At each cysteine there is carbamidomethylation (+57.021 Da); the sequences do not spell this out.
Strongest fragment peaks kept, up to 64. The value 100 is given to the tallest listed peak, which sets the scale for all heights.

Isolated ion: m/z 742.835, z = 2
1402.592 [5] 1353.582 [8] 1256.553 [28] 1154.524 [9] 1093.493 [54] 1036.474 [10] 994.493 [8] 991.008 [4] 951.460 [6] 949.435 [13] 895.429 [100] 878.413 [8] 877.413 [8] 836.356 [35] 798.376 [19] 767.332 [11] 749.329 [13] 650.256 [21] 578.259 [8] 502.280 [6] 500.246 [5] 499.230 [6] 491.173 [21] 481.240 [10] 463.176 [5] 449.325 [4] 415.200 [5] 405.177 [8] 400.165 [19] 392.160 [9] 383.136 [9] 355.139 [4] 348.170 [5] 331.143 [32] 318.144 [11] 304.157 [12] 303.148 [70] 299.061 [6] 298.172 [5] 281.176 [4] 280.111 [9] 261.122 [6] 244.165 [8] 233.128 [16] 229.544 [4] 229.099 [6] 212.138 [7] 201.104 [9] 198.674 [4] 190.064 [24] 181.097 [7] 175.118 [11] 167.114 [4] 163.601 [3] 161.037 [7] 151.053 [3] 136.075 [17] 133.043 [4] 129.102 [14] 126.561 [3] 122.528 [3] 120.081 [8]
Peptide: MPYGSLSVGCEER (0.90)
PTMs: only the fixed ones; Calculated mass: 1483.6436 Da; Cleavages seen: 9 of 12; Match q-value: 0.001; Order taken from the database: M1-P2, G9-E11
Annotation: 175.118 = y(1) +R, 304.157 = y(2) +E, 650.256 = y(5) +GCE, 749.329 = y(6) +V, 836.356 = y(7) +S, 949.435 = y(8) +L, 1036.474 = y(9) +S, 1093.493 = y(10) +G, 1256.553 = y(11) +Y, 229.099 = b(2) +MP, 392.160 = b(3) +Y, 415.200 = y(3)-H2O, 201.104 = a(2), 318.144 = int PYG, 405.177 = int PYGS, 133.043 = imm C(cam), 136.075 = imm Y

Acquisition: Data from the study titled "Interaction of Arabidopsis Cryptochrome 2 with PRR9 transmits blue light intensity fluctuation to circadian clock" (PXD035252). In terms of species, the sample is from Arabidopsis thaliana. Protein digestion was performed with trypsin. Acquisition: HCD on Orbitrap Fusion Lumos.